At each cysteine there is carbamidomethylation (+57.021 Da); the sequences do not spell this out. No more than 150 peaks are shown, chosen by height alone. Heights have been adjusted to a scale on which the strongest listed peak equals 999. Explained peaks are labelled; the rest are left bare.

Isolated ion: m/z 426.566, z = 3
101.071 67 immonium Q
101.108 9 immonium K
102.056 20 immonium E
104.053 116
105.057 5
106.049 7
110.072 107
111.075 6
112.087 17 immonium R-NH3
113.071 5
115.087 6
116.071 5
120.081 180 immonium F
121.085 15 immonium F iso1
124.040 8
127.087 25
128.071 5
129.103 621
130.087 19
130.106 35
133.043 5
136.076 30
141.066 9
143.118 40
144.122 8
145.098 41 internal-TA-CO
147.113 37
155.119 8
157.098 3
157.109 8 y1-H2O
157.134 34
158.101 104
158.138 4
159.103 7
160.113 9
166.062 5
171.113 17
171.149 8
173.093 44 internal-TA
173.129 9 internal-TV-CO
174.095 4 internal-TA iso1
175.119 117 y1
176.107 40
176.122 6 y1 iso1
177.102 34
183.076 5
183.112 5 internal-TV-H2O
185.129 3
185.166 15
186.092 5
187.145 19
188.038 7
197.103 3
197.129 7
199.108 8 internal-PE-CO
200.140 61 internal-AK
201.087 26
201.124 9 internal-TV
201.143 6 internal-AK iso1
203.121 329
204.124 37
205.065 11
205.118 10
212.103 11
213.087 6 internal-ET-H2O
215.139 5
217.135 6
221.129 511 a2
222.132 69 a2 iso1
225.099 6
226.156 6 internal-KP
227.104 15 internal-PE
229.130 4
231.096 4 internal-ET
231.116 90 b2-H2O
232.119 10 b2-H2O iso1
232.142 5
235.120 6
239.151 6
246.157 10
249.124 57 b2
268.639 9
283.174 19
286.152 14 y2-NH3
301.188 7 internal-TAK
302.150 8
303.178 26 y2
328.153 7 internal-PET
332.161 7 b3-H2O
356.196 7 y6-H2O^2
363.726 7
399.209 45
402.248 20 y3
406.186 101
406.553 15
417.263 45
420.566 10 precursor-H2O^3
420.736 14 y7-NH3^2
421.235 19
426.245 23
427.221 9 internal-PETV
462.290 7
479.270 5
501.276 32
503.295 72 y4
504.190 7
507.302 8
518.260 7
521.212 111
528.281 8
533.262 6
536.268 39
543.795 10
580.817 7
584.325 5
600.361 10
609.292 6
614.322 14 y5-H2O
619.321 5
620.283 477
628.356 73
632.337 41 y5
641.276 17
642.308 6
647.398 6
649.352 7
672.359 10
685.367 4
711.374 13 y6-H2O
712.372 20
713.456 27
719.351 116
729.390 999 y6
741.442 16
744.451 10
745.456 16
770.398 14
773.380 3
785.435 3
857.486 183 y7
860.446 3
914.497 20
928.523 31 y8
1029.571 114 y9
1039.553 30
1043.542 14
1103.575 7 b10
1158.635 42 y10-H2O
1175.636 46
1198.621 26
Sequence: TFTAKPETVQR
Confidence: near certain, 99%
Modified residues: none; Formula: C56H92N16O18; Calculated monoisotopic mass: 1276.6776 Da; Share of listed intensity explained: 47%; Backbone bonds with an ion: 9 of 10; Protein match: Large ribosomal subunit protein uL13 (rplM, A0A330GLI5); Organism: Enterobacter cloacae

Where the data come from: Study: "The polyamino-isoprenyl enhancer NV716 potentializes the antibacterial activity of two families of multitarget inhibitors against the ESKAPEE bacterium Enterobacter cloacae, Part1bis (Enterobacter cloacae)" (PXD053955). Species of origin: Enterobacter cloacae. Experimental condition: strain: ATCC 23355; material: cell lysate; extract: streptavidin enrichment of click-labelled proteins. Proteolysis: trypsin. Tandem mass spectra were obtained on Q Exactive Plus. Fragment m/z values are singly charged equivalents where a charge could be assigned, and as recorded otherwise.